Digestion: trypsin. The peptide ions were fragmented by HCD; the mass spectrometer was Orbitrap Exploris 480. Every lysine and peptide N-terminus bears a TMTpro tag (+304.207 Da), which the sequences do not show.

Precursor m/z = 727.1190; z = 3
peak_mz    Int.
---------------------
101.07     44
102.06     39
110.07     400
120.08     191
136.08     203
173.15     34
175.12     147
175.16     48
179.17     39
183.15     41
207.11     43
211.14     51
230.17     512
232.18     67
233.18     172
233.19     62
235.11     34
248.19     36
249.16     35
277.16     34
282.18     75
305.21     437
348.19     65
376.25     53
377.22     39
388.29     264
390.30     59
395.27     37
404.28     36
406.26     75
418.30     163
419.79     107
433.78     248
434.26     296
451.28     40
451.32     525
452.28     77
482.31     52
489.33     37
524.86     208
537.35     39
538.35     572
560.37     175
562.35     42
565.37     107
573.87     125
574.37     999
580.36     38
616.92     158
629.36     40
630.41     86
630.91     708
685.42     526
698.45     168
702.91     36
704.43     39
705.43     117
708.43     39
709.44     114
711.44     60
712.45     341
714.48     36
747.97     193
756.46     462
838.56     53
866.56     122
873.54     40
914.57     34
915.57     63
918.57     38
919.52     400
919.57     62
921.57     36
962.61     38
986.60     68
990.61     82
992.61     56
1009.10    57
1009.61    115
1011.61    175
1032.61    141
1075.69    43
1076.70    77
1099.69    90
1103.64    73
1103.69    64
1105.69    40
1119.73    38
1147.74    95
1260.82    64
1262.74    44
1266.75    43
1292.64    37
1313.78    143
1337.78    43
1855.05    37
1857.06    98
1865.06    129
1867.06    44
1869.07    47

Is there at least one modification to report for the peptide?
No modifications to list.

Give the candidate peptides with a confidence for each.
EKPLALYAFSK
Certainty: 0.99

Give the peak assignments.
102.06 is imm. E, 120.08 is imm. F, 136.08 is imm. Y, 183.15 is internal PL-28, 207.11 is internal YA-28, 211.14 is internal PL, 235.11 is internal YA, 249.16 is internal LY-28, 277.16 is internal LY, 282.18 is internal PLA, 305.21 is cleaved tag, 348.19 is internal ALY, 395.27 is internal PLAL, 406.26 is a1, 433.78 is b2^2+, 434.26 is b1, 451.32 is y1, 482.31 is b3^2+, 538.35 is y2, 565.37 is b5-18^2+, 574.37 is b5^2+, 630.91 is b6^2+, 685.42 is y3, 712.45 is b7^2+, 714.48 is internal KPLA, 747.97 is b8^2+, 756.46 is y4, 838.56 is a2, 866.56 is b2, 873.54 is y10^2+, 919.52 is y5, 1032.61 is y6, 1076.70 is b4, 1103.64 is y7, 1119.73 is a5, 1147.74 is b5, 1260.82 is b6, 1313.78 is y9

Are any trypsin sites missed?
No.

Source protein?
Aldehyde dehydrogenase family 3 member B1 (Aldh3b1, Q80VQ0), residues 359 to 369.

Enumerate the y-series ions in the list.
y1, y2, y3, y4, y5, y6, y7, y9 and y10.